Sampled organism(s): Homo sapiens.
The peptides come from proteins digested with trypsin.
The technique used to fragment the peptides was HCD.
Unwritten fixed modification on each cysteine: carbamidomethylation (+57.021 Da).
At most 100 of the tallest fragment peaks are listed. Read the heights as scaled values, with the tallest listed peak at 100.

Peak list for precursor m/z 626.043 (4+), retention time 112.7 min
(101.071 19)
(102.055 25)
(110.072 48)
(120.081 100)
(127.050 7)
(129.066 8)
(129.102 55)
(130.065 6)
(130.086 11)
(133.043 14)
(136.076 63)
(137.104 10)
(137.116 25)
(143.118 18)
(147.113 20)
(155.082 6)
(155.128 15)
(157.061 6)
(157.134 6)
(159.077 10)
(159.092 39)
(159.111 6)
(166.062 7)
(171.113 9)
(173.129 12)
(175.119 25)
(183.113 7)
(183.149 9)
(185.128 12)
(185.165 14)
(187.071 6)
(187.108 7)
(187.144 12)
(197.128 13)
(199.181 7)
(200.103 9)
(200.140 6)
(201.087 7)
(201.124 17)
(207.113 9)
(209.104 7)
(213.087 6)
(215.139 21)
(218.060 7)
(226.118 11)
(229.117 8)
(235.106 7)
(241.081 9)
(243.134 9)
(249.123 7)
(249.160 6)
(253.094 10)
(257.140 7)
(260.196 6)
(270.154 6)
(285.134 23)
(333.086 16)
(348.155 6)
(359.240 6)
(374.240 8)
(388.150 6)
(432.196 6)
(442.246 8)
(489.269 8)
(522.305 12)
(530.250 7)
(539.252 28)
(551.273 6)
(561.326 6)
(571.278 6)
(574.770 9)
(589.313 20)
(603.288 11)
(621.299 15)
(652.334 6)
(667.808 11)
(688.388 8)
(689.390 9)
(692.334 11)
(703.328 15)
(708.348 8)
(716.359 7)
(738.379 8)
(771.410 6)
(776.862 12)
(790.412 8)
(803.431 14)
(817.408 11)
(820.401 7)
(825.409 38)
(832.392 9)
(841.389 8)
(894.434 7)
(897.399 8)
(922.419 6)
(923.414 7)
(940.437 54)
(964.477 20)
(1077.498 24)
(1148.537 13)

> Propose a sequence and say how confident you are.
NKSFGSAQEFAWAHDSSEYAIR
Assignment confidence: almost certain, 99%

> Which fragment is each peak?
{"immonium Q": 101.07, "immonium E": 102.06, "immonium H": 110.07, "immonium F": 120.08, "immonium Y": 136.08, "internal-AI-CO": 157.13, "internal-SA": 159.08, "immonium W": 159.09, "y1": 175.12, "internal-AI": 185.13, "internal-AQ": 200.10, "internal-SF-CO": 207.11, "internal-AH": 209.10, "b2-NH3": 226.12, "internal-SF": 235.11, "internal-HD": 253.09, "internal-EFA": 348.16, "y3": 359.24, "y4": 522.31, "y9-H2O 2+": 530.25, "y9 2+": 539.25, "y10 2+": 574.77, "b6-H2O": 603.29, "b6": 621.30, "y11 2+": 667.81, "b7": 692.33, "y12 2+": 703.33, "y6": 738.38, "y13 2+": 776.86, "b8": 820.40, "y7": 825.41, "y14 2+": 841.39, "y8-H2O": 922.42, "y8-NH3": 923.41, "y8": 940.44, "y9": 1077.50, "y10": 1148.54}

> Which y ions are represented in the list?
y1, y3, y4, y6, y7, y8, y9, y10, y11, y12, y13 and y14.

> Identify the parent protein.
Coatomer subunit beta' (COPB2, P35606), residues 385 to 406.

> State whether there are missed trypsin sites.
Cleavage did not occur after K2; the total is 1.